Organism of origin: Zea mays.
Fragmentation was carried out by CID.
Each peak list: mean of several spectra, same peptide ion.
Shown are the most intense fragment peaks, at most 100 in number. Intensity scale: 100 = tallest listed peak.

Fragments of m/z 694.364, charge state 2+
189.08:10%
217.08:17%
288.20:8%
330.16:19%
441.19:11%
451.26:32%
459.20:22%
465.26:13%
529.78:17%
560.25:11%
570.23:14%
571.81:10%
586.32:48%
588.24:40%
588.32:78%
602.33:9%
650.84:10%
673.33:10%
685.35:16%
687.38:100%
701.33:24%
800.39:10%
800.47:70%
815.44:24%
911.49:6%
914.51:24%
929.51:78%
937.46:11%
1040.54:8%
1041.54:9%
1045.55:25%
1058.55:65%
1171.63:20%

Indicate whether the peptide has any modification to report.
No, nothing to report.

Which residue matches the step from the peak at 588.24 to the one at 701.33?
They sit 113.09 apart, and that matches leucine or isoleucine (L/I) (residue mass 113.08).

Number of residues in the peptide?
It contains 11 residues.

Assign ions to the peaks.
288.20	y2+ +LR
451.26	y3+ +Y
588.32	y4+ +H
687.38	y5+ +V
800.47	y6+ +I
929.51	y7+ +E
465.26	y7++
1058.55	y8+ +E
529.78	y8++
1171.63	y9+ +L
586.32	y9++
650.84	y10++ +E
217.08	b2+ +SE
330.16	b3+ +L
459.20	b4+ +E
588.24	b5+ +E
701.33	b6+ +I
800.39	b7+ +V
937.46	b8+ +H
911.49	y7-H2O+
1040.54	y8-H2O+
441.19	b4-H2O+
570.23	b5-H2O+
189.08	a2+
560.25	a5+
673.33	a6+
685.35	precursor-H2O++
1041.54	y8-H2O+ 13C

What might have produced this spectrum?
SELEEIVHYLR
Reliability: near certain, 99%

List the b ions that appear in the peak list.
b2, b3, b4, b5, b6, b7 and b8.

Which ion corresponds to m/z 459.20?
For m/z 459.20, the assignment is b4+: the first 4 residues (SELE), charge 1+.

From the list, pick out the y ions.
y2, y3, y4, y5, y6, y7, y8, y9 and y10.

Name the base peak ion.
That's y5+ at m/z 687.38, in other words the last 5 residues (VHYLR), charge 1+.